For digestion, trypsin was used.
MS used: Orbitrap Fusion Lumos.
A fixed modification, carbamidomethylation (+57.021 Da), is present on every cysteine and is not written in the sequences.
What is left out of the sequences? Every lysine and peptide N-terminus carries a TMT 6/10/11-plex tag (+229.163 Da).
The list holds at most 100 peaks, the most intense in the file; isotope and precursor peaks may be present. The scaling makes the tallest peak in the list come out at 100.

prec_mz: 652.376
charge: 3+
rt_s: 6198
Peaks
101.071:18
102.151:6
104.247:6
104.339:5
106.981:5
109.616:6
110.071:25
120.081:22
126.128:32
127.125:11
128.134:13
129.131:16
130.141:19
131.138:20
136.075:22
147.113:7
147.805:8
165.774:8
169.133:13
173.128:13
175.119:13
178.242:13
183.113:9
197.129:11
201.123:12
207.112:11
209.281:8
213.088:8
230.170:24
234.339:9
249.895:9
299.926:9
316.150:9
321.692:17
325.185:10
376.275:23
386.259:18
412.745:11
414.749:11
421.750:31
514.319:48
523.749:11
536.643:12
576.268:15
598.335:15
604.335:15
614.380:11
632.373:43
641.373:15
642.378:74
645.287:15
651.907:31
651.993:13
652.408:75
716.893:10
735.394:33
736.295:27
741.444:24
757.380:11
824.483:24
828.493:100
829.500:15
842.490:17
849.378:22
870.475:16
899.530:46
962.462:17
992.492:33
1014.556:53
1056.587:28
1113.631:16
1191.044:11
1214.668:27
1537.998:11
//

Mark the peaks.
mz,ion
175.119,y1+
632.373,y6+
828.493,y8+
414.749,y8++
899.530,y9+
1014.556,y10+
1113.631,y11+
1214.668,y12+
386.259,b2+
514.319,b3+
642.378,b4+
741.444,b5+
842.490,b6+
1056.587,b8+
824.483,b6-H2O+
614.380,a4+
169.133,PV-CO internal
173.128,VT-CO internal
183.113,VT-H2O internal
197.129,PV internal
201.123,VT internal
316.150,TVD internal
101.071,Q immonium
230.170,whole tag
126.128,reporter
127.125,reporter
128.134,reporter
129.131,reporter
130.141,reporter
131.138,reporter
829.500,y8+ M+1

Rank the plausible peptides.
- GVQQVTVDAPVSSVALR (very high, 99%)

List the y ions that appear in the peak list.
y1, y6, y8, y9, y10, y11 and y12.

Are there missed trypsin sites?
Count: 0.

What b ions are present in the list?
b2, b3, b4, b5, b6 and b8.